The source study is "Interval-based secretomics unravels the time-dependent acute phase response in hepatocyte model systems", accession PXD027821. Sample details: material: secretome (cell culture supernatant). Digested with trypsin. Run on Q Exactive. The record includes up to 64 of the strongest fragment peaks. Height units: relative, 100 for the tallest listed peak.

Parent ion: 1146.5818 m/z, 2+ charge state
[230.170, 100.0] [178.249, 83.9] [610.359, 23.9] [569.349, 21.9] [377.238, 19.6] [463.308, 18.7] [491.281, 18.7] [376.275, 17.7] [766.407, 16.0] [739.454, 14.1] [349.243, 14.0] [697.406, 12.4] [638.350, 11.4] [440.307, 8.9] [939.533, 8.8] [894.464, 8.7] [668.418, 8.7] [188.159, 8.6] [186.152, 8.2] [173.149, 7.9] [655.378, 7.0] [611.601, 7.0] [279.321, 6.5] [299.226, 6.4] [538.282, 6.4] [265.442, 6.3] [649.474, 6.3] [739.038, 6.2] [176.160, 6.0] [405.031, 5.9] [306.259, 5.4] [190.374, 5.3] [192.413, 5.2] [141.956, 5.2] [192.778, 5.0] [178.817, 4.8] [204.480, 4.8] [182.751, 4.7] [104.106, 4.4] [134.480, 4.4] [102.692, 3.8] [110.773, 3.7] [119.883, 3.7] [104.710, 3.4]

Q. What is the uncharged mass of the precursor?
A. With 1.00728 as the proton mass, (m/z − 1.00728) × 2 = 2291.149 Da.

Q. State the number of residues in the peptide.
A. A total of 15 residues.

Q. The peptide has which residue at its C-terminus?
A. K, that is, lysine.

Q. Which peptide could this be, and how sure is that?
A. [TMT6plex]-FNFQQTNEDELSFSK[TMT6plex]
Posterior probability: 99%
Lower-ranked matches: none close

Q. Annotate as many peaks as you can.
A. intact tag = 230.17 | a1 = 349.24 | y1 = 376.28 | b1 = 377.24 | y2 = 463.31 | b2 = 491.28 | a3 = 610.36 | b3 = 638.35 | y4 = 697.41 | b4 = 766.41 | b5 = 894.46 | y6 = 939.53

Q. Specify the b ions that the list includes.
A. b1, b2, b3, b4 and b5.

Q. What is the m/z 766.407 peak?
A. The m/z 766.407 peak is b4, meaning the first 4 residues (FNFQ), charge 1+.

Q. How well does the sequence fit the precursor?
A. Calculation gives m/z 1146.5811, hence an error of +0.6 ppm.